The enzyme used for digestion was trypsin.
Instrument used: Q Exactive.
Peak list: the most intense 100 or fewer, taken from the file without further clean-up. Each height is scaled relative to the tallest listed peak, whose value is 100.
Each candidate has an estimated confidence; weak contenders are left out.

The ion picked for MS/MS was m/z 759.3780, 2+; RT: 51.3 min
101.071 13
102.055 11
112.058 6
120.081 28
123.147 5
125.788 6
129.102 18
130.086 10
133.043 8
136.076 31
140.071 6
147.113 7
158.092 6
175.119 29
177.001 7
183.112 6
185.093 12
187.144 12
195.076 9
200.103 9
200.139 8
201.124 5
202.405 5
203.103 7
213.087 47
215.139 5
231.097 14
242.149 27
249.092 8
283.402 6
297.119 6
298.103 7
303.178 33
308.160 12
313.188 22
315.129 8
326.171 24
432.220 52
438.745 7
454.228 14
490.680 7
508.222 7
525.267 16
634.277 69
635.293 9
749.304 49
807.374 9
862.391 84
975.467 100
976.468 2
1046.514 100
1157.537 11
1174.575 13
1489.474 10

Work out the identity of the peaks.
175.119  y_1
303.178  y_3
432.220  y_4
634.277  y_6
749.304  y_7
862.391  y_8
975.467  y_9
1046.514  y_10
1174.575  y_11
231.097  b_2
158.092  y_1-NH3
1157.537  y_11-NH3
213.087  b_2-H2O
326.171  b_3-H2O
454.228  b_4-H2O
525.267  b_5-H2O
102.055  a_1
203.103  a_2
187.144  internal TL-CO
200.103  internal QA
215.139  internal TL
242.149  internal LQ
313.188  internal LQA
101.071  immonium Q
976.468  y_9 isotope

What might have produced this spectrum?
  ETLQALLDSDEGAR: 99%

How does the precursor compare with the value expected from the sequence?
That is an error of +3.0 ppm, since the calculated m/z is 759.3757.

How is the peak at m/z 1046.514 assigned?
m/z: 1046.514 | Ion: y_10 | Description: the last 10 residues (ALLDSDEGAR), charge 1+

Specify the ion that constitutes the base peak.
The peak at m/z 975.467 is the ion y_9, which here means the last 9 residues (LLDSDEGAR), charge 1+.